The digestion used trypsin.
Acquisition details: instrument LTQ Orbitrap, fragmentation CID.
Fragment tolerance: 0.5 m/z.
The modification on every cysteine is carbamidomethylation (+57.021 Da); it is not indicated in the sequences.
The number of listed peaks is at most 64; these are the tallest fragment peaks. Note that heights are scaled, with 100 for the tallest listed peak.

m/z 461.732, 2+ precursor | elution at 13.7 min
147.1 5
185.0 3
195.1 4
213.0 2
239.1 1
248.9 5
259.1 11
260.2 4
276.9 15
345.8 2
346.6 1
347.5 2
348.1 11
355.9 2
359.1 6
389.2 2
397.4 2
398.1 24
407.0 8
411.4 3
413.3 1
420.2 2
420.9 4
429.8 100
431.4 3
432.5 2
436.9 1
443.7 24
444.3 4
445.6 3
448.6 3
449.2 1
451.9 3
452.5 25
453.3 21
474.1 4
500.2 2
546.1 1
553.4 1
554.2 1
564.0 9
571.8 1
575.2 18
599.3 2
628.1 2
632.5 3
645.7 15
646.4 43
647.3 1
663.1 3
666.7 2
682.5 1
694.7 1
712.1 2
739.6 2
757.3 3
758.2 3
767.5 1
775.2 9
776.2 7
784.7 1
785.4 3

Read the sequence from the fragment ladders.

Precursor m/z 461.732 at 2+ works out to 921.449 Da neutral mass.

y series | from C-terminus | start H2O + H+ (19.018):
y1 147.1: +128.1 = K/Q
y3 359.1: +212.0 = a gap that could be D + P, or L/I + V
y4 474.1: +115.0 = D
y5 575.2: +101.1 = T
y6 646.4: +71.2 = A
y7 775.2: +128.8 = E
From: last y ion; to: whole peptide (MH+); difference: 147.3 = a mass that would fit F, or M(+15.99)

Series: b; read from: N-terminus; start: a proton (1.007):
b2 276.9: +275.9 = a gap that could be E + F, or E + M(+15.99), or L/I + Y
b3 348.1: +71.2 = A
b5 564.0: +215.9 = a gap that could be D + T, or E + S
b6 663.1: +99.1 = V
MH+ less water exceeds the last b ion by 241.3, corresponding to a gap that could be K/Q + L/I

Across the two ladders, b 663.1 to the complement of y 147.1: 113.3 = L/I

Putting the steps together: <gap 147.3>EATDVL(K/Q). This is not a full sequence. L stands for leucine or isoleucine, which have the same mass.

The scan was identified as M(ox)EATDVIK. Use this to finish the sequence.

Gap 147.3 -> M(ox) (147.035)
Its calculated mass is 921.448 Da, and the precursor gives 921.449.

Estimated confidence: 99%
Fragment ions: 147.1 -> y1 | 248.9 -> a2 | 259.1 -> b2-H2O | 276.9 -> b2 | 348.1 -> b3 | 359.1 -> y3 | 452.5 -> prec-H2O²⁺ | 474.1 -> y4 | 564.0 -> b5 | 575.2 -> y5 | 646.4 -> y6 | 647.3 -> y6 isotope | 663.1 -> b6 | 757.3 -> y7-H2O | 775.2 -> y7